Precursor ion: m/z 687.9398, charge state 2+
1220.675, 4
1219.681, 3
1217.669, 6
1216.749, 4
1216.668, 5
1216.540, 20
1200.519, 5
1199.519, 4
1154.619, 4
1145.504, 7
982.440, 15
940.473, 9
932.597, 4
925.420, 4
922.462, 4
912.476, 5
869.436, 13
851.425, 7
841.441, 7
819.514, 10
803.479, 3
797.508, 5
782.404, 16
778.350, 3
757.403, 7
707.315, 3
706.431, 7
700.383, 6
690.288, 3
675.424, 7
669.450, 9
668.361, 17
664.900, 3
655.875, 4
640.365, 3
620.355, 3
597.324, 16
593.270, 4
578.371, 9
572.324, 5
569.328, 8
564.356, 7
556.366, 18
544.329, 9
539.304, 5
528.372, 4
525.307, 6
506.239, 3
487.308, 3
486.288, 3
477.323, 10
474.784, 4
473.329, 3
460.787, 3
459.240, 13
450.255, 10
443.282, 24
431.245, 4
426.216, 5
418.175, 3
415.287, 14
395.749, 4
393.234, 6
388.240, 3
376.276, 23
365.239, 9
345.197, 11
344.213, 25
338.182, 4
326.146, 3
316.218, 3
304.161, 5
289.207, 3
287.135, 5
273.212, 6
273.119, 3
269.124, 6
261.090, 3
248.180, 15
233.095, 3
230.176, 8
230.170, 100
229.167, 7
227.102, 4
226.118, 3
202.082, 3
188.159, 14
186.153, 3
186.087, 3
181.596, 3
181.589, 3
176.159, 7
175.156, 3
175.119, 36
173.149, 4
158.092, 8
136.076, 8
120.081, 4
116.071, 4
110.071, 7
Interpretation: [+229.1629]-NVILQTTK[+229.1629]
Est. probability: 99%
Next best: none found
PTMs: a TMT 6/10/11-plex tag on the N-terminus and a TMT 6/10/11-plex tag on K8 | Calculated monoisotopic mass: 1373.8648 Da | Error: +0.2 ppm | Intensity explained: 33% | Cleavages seen: 7 of 7 | Residues the ladder does not order: none
Peak annotations: 376.276 y1+ +K[+229.1629]; 477.323 y2+ +T; 578.371 y3+ +T; 706.431 y4+ +Q; 819.514 y5+ +L; 932.597 y6+ +I; 344.213 b1+ +[+229.1629]-N; 443.282 b2+ +V; 556.366 b3+ +I; 669.450 b4+ +L; 797.508 b5+ +Q; 316.218 a1+; 415.287 a2+; 528.372 a3+; 230.170 whole tag

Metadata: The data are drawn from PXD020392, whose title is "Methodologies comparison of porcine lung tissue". Species of origin: Sus scrofa domesticus. Conditions of this sample: material: lung tissue; tmt mix: control and hydrogen sulfide inhalation lung samples; fraction: fraction 4. Enzymatic digestion was performed using trypsin. How were the spectra acquired? On Orbitrap Fusion Lumos, using HCD.